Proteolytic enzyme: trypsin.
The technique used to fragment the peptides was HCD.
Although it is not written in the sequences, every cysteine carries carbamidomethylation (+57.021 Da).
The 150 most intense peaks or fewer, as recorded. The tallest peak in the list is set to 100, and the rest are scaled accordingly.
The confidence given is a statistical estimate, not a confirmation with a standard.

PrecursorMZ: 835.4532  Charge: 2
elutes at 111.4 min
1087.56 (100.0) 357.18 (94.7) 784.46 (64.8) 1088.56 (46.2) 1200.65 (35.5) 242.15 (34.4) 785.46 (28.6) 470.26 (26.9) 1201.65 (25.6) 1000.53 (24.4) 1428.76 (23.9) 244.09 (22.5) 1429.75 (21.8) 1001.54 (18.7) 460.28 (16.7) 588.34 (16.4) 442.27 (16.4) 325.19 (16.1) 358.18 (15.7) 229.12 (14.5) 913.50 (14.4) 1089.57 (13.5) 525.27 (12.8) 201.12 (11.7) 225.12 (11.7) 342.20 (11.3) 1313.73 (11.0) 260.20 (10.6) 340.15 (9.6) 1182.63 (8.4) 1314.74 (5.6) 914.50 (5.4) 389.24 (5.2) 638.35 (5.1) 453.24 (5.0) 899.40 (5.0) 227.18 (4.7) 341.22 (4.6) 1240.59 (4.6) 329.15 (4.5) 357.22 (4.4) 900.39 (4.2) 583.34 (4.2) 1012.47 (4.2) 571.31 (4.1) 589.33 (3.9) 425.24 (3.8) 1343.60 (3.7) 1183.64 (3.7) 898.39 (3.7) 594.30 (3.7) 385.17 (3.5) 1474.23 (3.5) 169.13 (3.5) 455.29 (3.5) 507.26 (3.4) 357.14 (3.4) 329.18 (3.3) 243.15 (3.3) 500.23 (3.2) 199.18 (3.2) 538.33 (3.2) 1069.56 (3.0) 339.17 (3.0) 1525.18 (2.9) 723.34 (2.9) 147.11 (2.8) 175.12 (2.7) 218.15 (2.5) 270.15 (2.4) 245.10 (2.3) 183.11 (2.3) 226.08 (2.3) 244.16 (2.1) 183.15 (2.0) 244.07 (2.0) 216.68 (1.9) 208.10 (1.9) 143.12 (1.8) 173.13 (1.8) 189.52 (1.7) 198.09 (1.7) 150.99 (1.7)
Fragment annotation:
147.11: y1
173.13: LS-CO internal
183.11: LS-H2O internal
199.18: LL-CO internal
201.12: LS internal
225.12: b2-NH3
227.18: LL internal
229.12: DL internal
242.15: b2
243.15: b2 isotope
244.09: QD internal
245.10: QD internal isotope
260.20: y2
325.19: PVQ internal
329.15: QAE internal
329.18: a3
339.17: b3-H2O
340.15: b3-NH3
342.20: DLL internal
357.18: b3
358.18: b3 isotope
389.24: y3
442.27: y4-H2O
453.24: b4-NH3
460.28: y4
470.26: b4
525.27: PVQAE internal
571.31: y5-NH3
583.34: b5
588.34: y5
638.35: PVQAEL internal
784.46: y7
785.46: y7 isotope
913.50: y8
914.50: y8 isotope
1000.53: y9
1001.54: y9 isotope
1069.56: y10-H2O
1087.56: y10
1088.56: y10 isotope
1089.57: y10 2nd isotope
1182.63: y11-H2O
1183.64: y11-H2O isotope
1200.65: y11
1201.65: y11 isotope
1313.73: y12
1314.74: y12 isotope
1428.76: y13
Peptide call: LQDLLSSEPVQAELK
P(correct): 0.99
Lower-ranked matches: none found
Formula: C73H124N18O26
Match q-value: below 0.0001
From protein: CUB domain-containing protein (Bd1137, Q6MNU6)
Position in protein: 30-44
Organism: Bdellovibrio bacteriovorus
Neutral mass: 1668.892 Da
Order taken from the database: L1-Q2, P9-V10